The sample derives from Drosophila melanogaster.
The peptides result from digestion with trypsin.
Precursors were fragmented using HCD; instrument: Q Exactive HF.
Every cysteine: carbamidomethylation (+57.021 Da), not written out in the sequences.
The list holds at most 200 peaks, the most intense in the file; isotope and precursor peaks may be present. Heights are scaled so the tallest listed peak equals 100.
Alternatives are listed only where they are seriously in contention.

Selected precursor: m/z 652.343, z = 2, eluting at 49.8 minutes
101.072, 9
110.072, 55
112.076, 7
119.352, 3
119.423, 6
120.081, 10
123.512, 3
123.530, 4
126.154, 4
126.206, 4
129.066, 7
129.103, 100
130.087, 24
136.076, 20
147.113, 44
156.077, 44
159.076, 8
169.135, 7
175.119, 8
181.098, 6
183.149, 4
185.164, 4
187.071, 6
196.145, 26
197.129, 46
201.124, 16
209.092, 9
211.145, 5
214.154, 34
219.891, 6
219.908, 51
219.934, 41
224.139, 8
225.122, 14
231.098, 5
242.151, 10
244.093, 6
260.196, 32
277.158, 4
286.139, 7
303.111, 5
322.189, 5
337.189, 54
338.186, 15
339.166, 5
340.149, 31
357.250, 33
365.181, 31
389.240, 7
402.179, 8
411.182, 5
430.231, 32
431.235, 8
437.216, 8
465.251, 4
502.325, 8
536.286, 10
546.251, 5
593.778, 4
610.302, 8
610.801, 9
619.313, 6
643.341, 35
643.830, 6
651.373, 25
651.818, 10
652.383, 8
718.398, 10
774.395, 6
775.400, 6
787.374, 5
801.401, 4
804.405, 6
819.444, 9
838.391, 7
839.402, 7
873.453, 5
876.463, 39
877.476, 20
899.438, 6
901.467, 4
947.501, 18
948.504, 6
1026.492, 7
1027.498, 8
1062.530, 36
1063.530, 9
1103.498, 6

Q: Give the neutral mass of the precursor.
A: The value is 1302.671 Da, the product of (m/z − 1.00728) and 2.

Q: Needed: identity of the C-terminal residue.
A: K = lysine.

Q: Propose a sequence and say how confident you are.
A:
1. QLDAGTSELELK: confident

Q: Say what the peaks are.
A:
101.07: a1
129.10: y1-H2O
130.09: y1-NH3
147.11: y1
214.15: a2
224.14: b2-H2O
225.12: b2-NH3
242.15: b2
244.09: int(DAG)
260.20: y2
339.17: b3-H2O
340.15: b3-NH3
389.24: y3
411.18: b4-NH3
430.23: y8-NH3 2+
465.25: y9-H2O 2+
502.33: y4
643.34: p-H2O 2+
643.83: p-NH3 2+
718.40: y6
819.44: y7
876.46: y8
947.50: y9
948.50: y9 M+1
1062.53: y10
1063.53: y10 M+1

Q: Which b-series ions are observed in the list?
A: b2.

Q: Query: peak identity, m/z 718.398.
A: Peak at m/z 718.398, assigned y6: the last 6 residues (SELELK), charge 1+.

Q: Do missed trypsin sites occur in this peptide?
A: Count: 0.

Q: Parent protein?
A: Cytochrome P450 9c1 (Cyp9c1, Q9W130), residues 168 to 179.